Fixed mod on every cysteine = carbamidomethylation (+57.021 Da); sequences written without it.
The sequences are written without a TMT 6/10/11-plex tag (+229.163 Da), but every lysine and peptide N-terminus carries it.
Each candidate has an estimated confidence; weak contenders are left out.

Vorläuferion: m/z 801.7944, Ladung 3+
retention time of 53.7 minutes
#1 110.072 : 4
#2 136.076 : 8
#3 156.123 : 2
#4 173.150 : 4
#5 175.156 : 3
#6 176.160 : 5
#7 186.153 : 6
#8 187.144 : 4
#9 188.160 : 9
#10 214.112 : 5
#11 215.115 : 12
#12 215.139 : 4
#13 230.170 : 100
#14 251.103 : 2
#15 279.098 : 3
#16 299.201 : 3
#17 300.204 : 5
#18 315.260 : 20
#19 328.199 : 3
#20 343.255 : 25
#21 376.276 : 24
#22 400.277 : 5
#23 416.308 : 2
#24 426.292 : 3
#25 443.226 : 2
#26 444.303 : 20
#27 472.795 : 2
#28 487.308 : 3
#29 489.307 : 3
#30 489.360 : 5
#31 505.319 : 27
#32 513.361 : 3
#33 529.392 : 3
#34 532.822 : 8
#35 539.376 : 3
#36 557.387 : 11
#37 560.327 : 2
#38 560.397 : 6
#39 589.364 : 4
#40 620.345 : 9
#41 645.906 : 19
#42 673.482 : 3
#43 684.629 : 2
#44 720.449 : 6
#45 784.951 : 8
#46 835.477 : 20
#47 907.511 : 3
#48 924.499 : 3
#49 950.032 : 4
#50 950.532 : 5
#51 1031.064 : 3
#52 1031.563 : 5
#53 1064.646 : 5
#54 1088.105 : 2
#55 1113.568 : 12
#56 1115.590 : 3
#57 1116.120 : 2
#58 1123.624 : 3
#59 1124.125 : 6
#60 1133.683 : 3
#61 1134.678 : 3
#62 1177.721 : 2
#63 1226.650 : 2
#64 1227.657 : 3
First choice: ITLYDYDLLSKDEK (0.99)
Modified residues: only the fixed ones | Chemical formula: C102[13C]12H182N19[15N]3O33 | Theoretical neutral mass: 2402.3553 Da | Precursor error: +2.5 ppm | Explained intensity: 75% | Bonds covered: 12 of 13 | Protein match: Dysferlin (Dysf, Q9ESD7) | Residues: 1655-1668 | Order not shown by the fragments: Y6-D7
Peak annotations: 136.076 = immonium Y; 187.144 = int. TL-CO; 215.139 = int. TL; 230.170 = whole tag; 251.103 = int. YD-CO; 279.098 = int. YD; 315.260 = a1; 343.255 = b1; 376.276 = y1; 416.308 = a2; 426.292 = b2-H2O; 444.303 = b2; 487.308 = y2-H2O; 489.307 = y4++; 505.319 = y2; 529.392 = a3; 532.822 = y5++; 539.376 = b3-H2O; 557.387 = b3; 560.327 = int. SKD; 589.364 = y6++; 620.345 = y3; 645.906 = y7++; 720.449 = b4; 784.951 = y9++; 835.477 = b5; 950.032 = b12++; 950.532 = b12++ isotope; 1031.064 = y13++; 1031.563 = y13++ isotope; 1113.568 = b7; 1177.721 = y6; 1226.650 = b8; 1227.657 = b8 isotope

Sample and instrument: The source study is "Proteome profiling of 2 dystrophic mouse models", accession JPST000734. The sample was sourced from Mus musculus. Experimental condition: strain: C57BL/6 background; material: tibialis anterior muscle; health: mixed: healthy and Duchenne muscular dystrophy models; time: 16 weeks of age; multiplexed genotypes: wild type, mdx, mdx52 (3 mice each); fraction: IEF fraction 37. Proteolytic enzyme: trypsin. MS/MS on Q Exactive, fragmentation by HCD.